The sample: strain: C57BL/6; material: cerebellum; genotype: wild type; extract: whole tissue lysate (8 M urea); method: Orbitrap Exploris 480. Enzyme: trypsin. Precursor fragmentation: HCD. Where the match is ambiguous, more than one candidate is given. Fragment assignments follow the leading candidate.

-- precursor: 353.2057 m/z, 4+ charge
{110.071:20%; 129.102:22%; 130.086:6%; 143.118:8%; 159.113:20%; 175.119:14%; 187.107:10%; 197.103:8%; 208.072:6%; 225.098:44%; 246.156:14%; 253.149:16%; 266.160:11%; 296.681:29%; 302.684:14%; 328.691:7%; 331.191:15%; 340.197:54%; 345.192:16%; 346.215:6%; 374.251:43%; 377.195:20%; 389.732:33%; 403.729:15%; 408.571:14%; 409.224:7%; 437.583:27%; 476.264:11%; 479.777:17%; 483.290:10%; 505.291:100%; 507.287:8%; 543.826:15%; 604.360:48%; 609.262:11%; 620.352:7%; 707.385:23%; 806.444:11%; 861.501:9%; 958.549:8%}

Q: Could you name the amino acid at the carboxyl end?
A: Lysine, K.

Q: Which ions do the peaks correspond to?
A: y3 +ARK at 374.25 | y4 +M at 505.29 | y4 2+ at 253.15 | y5 +V at 604.36 | y5 2+ at 302.68 | y8 +SGL at 861.50 | y9 +P at 958.55 | y9 2+ at 479.78 | y10 2+ +K at 543.83 | y11 3+ +H at 408.57 | y12 3+ +S at 437.58 | b2 +VS at 187.11 | b8 at 806.44 | b8 2+ at 403.73 | y1-H2O at 129.10 | y1-NH3 at 130.09 | a2 at 159.11 | int. SH-CO at 197.10 | int. SH at 225.10 | int. HK at 266.16 | immonium H at 110.07

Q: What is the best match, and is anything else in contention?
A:
  VSHKPSGLVMARK	almost certain

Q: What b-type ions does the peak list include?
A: b2 and b8.

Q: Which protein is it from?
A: Dual specificity mitogen-activated protein kinase kinase 1 (MAP2K1, Q02750, Homo sapiens), residues 85 to 97; number of other genes with the same peptide: 1.

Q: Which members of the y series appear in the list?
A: y3, y4, y5, y8, y9, y10, y11 and y12.

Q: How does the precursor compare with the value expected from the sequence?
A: m/z (calc) = 353.2066; error = -2.5 ppm.